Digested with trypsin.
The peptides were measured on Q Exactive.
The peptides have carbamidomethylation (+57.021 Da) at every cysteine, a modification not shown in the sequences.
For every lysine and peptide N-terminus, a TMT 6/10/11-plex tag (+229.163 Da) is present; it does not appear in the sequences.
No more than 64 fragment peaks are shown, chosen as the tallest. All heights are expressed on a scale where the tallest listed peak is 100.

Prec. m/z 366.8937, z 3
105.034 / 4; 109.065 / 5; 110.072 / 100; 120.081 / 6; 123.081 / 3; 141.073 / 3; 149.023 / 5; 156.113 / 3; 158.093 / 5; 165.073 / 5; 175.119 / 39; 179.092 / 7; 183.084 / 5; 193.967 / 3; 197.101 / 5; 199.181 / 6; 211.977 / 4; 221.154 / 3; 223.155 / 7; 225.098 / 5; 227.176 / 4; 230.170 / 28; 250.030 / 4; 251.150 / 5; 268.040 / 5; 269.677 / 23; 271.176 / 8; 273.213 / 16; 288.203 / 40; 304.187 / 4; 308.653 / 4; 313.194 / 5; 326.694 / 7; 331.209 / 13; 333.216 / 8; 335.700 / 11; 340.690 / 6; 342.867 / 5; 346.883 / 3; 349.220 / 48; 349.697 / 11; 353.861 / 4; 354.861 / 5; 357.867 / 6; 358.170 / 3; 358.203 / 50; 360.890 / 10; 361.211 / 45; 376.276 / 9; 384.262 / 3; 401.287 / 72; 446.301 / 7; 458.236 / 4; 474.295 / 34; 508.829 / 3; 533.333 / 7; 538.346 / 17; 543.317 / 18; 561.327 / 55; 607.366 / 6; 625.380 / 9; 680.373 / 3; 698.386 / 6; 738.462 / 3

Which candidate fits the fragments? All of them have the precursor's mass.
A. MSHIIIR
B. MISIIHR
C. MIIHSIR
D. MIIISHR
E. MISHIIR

MISHIIR (E). Number of matched b and y ions: 7 for A, 9 for B, 7 for C, 6 for D and 13 for E.

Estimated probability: 0.99
Peak assignments:
Imm-H: 110.072
y1-NH3: 158.093
y1: 175.119
internal II-CO: 199.181
internal HI-CO: 223.155
internal SH: 225.098
internal II: 227.176
intact tag: 230.170
internal HI: 251.150
y4^2: 269.677
y2-NH3: 271.176
y2: 288.203
y5-H2O^2: 304.187
y5^2: 313.194
a1: 333.216
b4-H2O^2: 340.690
b4^2: 349.697
precursor-H2O^3: 360.890
b1: 361.211
y3-NH3: 384.262
y3: 401.287
a2: 446.301
b2: 474.295
a3: 533.333
y4: 538.346
b3-H2O: 543.317
b3: 561.327
y5-H2O: 607.366
y5: 625.380
b4-H2O: 680.373
b4: 698.386
y6: 738.462